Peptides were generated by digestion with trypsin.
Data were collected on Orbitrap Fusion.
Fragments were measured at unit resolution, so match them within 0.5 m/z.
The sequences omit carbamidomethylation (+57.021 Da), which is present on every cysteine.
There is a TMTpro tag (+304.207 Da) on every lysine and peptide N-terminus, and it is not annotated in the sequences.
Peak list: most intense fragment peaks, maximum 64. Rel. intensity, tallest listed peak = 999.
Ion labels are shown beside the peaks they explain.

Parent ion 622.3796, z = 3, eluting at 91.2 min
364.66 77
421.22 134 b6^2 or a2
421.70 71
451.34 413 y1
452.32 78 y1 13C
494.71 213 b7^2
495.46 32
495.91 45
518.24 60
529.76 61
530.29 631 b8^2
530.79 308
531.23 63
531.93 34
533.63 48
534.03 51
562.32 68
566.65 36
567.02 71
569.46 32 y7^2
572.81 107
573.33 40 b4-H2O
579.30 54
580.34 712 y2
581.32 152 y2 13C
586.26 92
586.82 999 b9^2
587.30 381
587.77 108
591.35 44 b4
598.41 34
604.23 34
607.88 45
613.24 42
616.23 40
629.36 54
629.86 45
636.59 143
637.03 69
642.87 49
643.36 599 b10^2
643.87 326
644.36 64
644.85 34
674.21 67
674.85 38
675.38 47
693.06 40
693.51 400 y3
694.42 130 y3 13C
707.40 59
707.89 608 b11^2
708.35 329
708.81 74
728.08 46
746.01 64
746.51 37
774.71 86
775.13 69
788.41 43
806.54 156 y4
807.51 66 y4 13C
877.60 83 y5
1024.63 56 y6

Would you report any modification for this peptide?
The answer is no.

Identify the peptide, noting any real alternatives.
SGAAHLFALLEK
Estimated confidence: 0.99

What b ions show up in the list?
b4, b7, b8, b9, b10 and b11.